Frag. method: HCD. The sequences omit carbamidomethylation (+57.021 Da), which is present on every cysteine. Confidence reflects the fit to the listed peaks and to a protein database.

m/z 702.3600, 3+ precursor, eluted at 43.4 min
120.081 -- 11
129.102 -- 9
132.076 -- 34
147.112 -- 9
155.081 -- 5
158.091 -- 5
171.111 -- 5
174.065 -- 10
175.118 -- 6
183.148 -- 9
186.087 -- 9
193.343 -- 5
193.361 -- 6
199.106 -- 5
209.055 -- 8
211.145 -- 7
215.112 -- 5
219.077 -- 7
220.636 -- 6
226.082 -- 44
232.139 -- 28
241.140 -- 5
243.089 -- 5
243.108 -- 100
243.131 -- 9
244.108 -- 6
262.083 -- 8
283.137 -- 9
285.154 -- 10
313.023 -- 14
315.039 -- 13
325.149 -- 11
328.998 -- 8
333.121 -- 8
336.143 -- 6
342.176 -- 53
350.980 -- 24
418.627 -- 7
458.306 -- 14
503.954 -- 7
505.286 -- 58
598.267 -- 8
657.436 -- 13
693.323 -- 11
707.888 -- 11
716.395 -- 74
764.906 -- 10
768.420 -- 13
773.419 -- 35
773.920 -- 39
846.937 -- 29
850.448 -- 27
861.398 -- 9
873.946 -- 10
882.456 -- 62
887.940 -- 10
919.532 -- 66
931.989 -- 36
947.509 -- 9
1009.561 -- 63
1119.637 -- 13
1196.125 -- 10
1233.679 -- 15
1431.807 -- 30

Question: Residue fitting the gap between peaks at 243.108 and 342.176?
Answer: A difference of 99.068 is observed; it matches valine (V), residue mass 99.068.

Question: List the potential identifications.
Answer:
1. NQVAM[Oxidation]NPTNTVFDAKRLIG (good, 90%)

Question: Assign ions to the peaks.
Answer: immonium F = 120.081 | y2-H2O+ = 171.111 | internal PT = 199.106 | a2+ = 215.112 | internal AM[Oxidation] = 219.077 | b2-NH3+ = 226.082 | b2+ = 243.108 | internal M[Oxidation]N = 262.083 | b3-NH3+ = 325.149 | internal AM[Oxidation]N = 333.121 | b3+ = 342.176 | y4+ = 458.306 | y6+ = 657.436 | y13-NH3++ = 707.888 | y13++ = 716.395 | y14-NH3++ = 764.906 | y14++ = 773.419 | y14++ iso1 = 773.920 | y15++ = 846.937 | y16-NH3++ = 873.946 | y16++ = 882.456 | y8+ = 919.532 | y17++ = 931.989 | y10+ = 1119.637 | y11+ = 1233.679

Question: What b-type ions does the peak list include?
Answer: b2 and b3.

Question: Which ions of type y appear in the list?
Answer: y4, y6, y8, y10, y11, y13, y14, y15, y16 and y17.